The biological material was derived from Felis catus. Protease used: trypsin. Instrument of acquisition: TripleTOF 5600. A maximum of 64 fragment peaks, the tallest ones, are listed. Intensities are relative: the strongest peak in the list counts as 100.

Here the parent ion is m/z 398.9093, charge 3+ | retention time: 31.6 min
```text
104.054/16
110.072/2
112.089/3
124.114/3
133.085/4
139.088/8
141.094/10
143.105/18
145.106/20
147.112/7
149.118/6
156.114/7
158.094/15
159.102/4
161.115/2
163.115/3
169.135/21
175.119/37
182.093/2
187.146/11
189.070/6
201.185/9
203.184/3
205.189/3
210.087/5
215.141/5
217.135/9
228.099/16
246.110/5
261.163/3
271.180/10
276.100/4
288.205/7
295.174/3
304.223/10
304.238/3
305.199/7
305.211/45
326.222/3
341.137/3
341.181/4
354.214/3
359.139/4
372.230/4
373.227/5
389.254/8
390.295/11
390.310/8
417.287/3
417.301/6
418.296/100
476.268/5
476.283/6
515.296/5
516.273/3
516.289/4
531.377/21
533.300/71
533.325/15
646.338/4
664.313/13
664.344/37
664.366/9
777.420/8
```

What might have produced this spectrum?
(+304.21)-ILMGSTLR (0.99)

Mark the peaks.
- b_1, 418.296
- y_5, 533.300
- intact tag, 305.211
- y_6, 664.344
- y_1, 175.119
- b_2, 531.377
- int(GST-H2O), 228.099
- imm(M), 104.054
- y_1-NH3, 158.094
- int(TL-CO), 187.146
- a_1, 390.295
- y_2-NH3, 271.180
- y_7, 777.420
- y_3, 389.254
- y_2, 288.205
- y_4, 476.283
- int(MG), 189.070
- int(GST), 246.110
- y_5-H2O, 515.296
- int(TL), 215.141
- y_3-NH3, 372.230
- y_6-H2O, 646.338
- int(MGS), 276.100
- y_5-NH3, 516.273

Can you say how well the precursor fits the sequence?
The theoretical m/z is 398.9109, which gives an error of -4.0 ppm.

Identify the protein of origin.
cAMP-dependent protein kinase type I-alpha regulatory subunit (PRKAR1A, A0ABI7X0D1), residues 422 to 429 (not unique: other genes encoding it, 1).

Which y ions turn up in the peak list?
y1, y2, y3, y4, y5, y6 and y7.

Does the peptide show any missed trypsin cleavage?
No missed sites.